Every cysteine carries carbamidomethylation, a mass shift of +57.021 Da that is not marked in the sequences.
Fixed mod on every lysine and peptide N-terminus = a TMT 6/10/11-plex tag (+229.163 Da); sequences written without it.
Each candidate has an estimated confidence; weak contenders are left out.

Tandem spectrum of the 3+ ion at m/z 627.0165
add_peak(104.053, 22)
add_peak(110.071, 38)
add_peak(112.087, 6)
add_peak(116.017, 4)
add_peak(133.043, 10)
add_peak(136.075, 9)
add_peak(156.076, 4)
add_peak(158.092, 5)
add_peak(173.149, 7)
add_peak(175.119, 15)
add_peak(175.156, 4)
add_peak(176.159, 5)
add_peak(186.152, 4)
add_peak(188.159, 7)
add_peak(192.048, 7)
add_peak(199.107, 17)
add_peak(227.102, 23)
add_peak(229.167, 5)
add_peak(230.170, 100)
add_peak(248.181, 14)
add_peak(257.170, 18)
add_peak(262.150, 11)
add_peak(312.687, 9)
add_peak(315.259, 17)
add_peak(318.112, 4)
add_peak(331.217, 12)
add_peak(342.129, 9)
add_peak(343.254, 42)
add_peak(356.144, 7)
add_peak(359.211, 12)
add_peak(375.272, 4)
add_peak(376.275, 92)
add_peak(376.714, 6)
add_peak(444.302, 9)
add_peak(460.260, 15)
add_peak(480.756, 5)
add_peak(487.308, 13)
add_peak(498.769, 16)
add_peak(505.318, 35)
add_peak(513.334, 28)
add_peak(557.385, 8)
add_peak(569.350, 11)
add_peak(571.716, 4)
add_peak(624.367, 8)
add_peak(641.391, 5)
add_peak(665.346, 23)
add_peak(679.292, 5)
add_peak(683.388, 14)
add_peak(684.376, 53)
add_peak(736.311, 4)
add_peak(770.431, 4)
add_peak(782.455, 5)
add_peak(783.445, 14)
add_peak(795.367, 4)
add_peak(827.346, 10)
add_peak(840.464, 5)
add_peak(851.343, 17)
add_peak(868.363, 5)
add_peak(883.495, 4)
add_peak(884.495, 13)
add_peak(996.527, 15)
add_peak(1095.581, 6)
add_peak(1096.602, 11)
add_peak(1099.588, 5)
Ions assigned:
376.275 → y_1
513.334 → y_2
257.170 → y_2++
641.391 → y_3
770.431 → y_4
996.527 → y_6
498.769 → y_6++
343.254 → b_1
569.350 → b_3
683.388 → b_4
782.455 → b_5
624.367 → y_3-NH3
312.687 → y_3-NH3++
376.714 → y_4-H2O++
315.259 → a_1
356.144 → internal PEE
110.071 → immonium H
230.170 → tag ion
Likeliest peptide: LPENVTPEEQHK
P(correct): 99%
Modified residues: only the fixed ones
Precursor mass error: +1.3 ppm
Cleavages seen: 9 of 11

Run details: Sample species: Bos taurus. The sample: strain: Holstein; material: blood plasma. The digestion used trypsin. These spectra were measured on Q Exactive Plus.